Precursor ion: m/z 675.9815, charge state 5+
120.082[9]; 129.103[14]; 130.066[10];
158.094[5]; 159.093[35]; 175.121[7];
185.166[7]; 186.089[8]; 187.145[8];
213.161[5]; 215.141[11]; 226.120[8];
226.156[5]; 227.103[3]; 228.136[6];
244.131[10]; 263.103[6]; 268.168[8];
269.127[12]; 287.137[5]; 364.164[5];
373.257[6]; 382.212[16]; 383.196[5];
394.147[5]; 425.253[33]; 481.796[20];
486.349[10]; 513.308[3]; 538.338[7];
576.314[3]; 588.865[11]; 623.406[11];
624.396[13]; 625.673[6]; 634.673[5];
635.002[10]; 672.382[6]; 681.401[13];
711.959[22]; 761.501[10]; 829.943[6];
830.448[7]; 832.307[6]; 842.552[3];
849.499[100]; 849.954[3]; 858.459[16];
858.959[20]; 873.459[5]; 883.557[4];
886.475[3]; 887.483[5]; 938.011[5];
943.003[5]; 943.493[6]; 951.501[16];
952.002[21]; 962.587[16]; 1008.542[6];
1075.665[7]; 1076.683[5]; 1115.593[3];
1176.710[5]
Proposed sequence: KDPKFEELQKVLMEWINATLLPEHIVVR (prob. 0.90)
Chemical formula: C156H251N39O42S
Theoretical neutral mass: 3374.8425 Da
Error: +8.5 ppm
Backbone bonds with an ion: 13 of 27
Taxon: Homo sapiens
Order not shown by the fragments: K1-D2, P3-Q9, K10-E14, N17-A18, P22-E23
Fragment matches: 120.082 [immonium F], 158.094 [y1-NH3], 159.093 [immonium W], 175.121 [y1], 185.166 [VL-CO internal], 186.089 [NA internal], 187.145 [TL-CO internal], 213.161 [VL internal], 215.141 [TL internal], 226.120 [b2-H2O], 226.156 [PK internal], 227.103 [b2-NH3], 228.136 [IN internal], 244.131 [b2], 269.127 [NAT-H2O internal], 287.137 [NAT internal], 364.164 [PEH internal], 373.257 [y3], 425.253 [y7(2+)], 481.796 [y8(2+)], 486.349 [y4], 538.338 [y9(2+)], 576.314 [PEHIV internal], 588.865 [y10(2+)], 623.406 [y5], 634.673 [b15(3+)], 635.002 [b15(3+) iso1], 672.382 [parent-H2O(5+)], 681.401 [y12(2+)], 849.499 [y7], 849.954 [b14-NH3(2+)], 858.459 [b14(2+)], 858.959 [b14(2+) iso1], 943.003 [b15-NH3(2+)], 951.501 [b15(2+)], 952.002 [b15(2+) iso1], 962.587 [y8], 1075.665 [y9], 1115.593 [b9], 1176.710 [y10]

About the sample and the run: Organism of origin: Homo sapiens. Protease: trypsin. Note that fragmentation was by HCD.